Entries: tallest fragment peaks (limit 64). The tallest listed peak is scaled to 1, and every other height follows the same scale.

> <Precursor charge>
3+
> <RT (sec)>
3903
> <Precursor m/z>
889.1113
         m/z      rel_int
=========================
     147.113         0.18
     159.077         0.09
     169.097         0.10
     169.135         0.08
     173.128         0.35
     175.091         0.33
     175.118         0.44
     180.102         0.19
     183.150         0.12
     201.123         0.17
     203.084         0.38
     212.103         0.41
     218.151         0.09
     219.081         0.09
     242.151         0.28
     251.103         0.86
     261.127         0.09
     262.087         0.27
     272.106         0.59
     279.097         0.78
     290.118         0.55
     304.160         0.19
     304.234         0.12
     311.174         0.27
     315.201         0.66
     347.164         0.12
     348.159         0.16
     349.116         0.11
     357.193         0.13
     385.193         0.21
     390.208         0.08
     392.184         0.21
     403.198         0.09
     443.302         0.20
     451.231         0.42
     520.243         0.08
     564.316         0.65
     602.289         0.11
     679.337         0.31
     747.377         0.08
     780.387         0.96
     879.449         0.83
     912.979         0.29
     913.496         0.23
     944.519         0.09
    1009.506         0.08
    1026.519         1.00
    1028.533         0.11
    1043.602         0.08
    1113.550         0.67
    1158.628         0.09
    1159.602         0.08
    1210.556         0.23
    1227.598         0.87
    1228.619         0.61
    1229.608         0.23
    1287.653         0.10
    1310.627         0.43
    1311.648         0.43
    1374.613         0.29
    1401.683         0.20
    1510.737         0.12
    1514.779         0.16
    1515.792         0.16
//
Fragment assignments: {"147.113": "y1", "201.123": "y2-NH3", "218.151": "y2", "251.103": "a2", "279.097": "b2", "315.201": "y3", "392.184": "b3", "443.302": "y4", "520.243": "b4", "912.979": "y16++", "944.519": "y8", "1043.602": "y9", "1158.628": "y10", "1287.653": "y11", "1401.683": "y12", "1514.779": "y13", "1515.792": "y13 iso1"}
Interpretation: N[Deamidated]YLQYGTPNVLNEDVQEMLKPAK (almost certain, 98%)
Chemical formula: C118H185N29O39S; Mass error: +0.6 ppm; Explained intensity: 23%; Source protein: Beta-defensin 129 (DEFB129, Q9H1M3); Protein positions: 65-87; Order not fixed by the main ion series: N1-Y2, Y5-T7, P8-V10, Q16-L19

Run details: Source species: Homo sapiens. Recorded for this sample: material: whole ejaculate; clinical group: healthy normozoospermic fertile. The peptides result from digestion with trypsin. Tandem mass spectra were obtained on Q Exactive HF.